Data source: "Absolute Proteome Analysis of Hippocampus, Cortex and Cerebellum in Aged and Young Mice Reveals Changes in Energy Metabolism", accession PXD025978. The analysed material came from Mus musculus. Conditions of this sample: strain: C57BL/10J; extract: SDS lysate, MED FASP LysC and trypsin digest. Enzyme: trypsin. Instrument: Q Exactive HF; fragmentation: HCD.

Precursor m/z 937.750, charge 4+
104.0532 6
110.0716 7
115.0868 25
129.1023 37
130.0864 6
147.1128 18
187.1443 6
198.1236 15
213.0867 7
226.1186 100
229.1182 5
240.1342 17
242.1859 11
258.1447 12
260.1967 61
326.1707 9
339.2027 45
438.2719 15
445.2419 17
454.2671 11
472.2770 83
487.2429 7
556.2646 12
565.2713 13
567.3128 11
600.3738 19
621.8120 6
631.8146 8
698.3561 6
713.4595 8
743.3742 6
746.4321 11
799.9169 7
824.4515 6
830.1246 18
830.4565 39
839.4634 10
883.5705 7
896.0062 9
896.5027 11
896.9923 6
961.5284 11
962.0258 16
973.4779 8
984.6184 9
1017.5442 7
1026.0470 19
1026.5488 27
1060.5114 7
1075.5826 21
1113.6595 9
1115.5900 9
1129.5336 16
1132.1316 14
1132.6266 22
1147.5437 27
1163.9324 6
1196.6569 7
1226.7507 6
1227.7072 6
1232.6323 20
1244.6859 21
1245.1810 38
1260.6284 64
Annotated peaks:
  226.12 int. PQ
  472.28 y4
  1260.63 b12
  260.20 y2
  339.20 int. LPQ
  830.46 y15-H2O²⁺
  1245.18 y22²⁺ 13C
  129.10 y1-H2O
  1026.55 y18²⁺ 13C
  1147.54 b11
  1132.63 y20²⁺ 13C
  1244.69 y22²⁺
  1075.58 y19²⁺
  1232.63 a12
  1026.05 y18²⁺
  600.37 y5
  147.11 y1
  830.12 y22³⁺
  240.13 b3-H2O
  1129.53 b11-H2O
  962.03 y17²⁺ 13C
  438.27 int. PQLV
  198.12 int. PQ-CO
  1132.13 y20²⁺
  565.27 b11-H2O²⁺
  258.14 b3
  454.27 y4-H2O
  961.53 y17²⁺
  242.19 y2-H2O
  896.50 y16²⁺ 13C
  567.31 int. PQLVE
  746.43 y13²⁺
  839.46 y15²⁺
  326.17 int. PDL
  1113.66 y10
  896.01 y16²⁺
  984.62 y9
  713.46 y6
  973.48 b9
  110.07 immonium H
  799.92 b15²⁺
  1017.54 y18-NH3²⁺
  213.09 int. PD
  1060.51 b10
  487.24 b9²⁺
  883.57 y8
  698.36 int. PQLVEM
  621.81 b12-H2O²⁺
  130.09 y1-NH3
  743.37 b14²⁺
  1226.75 y11
  104.05 immonium M
  229.12 int. LD
Suggested sequence: GSIMLDREASSLPQLVEMIADHQIETGLLKPDLK 0.99
Monoisotopic mass: 3746.9587 Da
Matched intensity: 90%
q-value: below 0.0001
Source protein: Electrogenic sodium bicarbonate cotransporter 1 (Slc4a4, O88343)
Organism: Mus musculus
Precursor neutral mass: 3746.971 Da
Order not fixed by the main ion series: G1-I3, M4-A9, P13-Q14, A20-D21, H22-Q23, G27-L28, P31-D32